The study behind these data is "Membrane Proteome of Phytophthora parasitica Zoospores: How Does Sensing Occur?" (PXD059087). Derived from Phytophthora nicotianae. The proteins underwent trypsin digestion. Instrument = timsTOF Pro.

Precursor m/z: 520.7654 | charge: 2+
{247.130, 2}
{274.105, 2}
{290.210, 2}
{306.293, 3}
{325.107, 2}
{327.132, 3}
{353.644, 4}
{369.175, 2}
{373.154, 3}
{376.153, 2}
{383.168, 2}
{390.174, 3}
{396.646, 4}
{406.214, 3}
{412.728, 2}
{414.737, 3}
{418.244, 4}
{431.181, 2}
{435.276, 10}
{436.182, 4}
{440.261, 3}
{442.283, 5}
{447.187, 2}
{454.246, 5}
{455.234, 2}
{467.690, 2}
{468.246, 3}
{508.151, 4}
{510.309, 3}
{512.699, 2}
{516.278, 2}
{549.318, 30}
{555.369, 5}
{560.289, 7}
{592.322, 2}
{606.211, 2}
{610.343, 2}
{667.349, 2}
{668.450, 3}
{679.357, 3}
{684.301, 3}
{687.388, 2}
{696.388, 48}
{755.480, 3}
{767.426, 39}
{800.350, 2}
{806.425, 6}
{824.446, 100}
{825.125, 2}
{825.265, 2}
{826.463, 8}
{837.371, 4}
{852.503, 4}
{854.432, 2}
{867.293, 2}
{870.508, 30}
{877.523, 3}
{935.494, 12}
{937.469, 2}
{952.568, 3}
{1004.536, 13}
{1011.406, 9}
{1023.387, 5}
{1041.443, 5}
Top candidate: DTGAFNFIR
Reliability: confident, 99%
Modifications: none
Theoretical neutral mass: 1039.5087 Da
Precursor mass error: +7.3 ppm
Intensity explained: 54%
Backbone bonds with an ion: 5 of 8
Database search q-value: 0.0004
Measured neutral mass: 1039.516 Da
Stretches of unproven order: D1-T2, F7-R9
Fragment annotation:
274.11  b3
327.13  b4-18
412.73  y7^2+
418.24  y3-17
435.28  y3
454.25  y8-18^2+
549.32  y4
679.36  y5-17
696.39  y5
767.43  y6
824.45  y7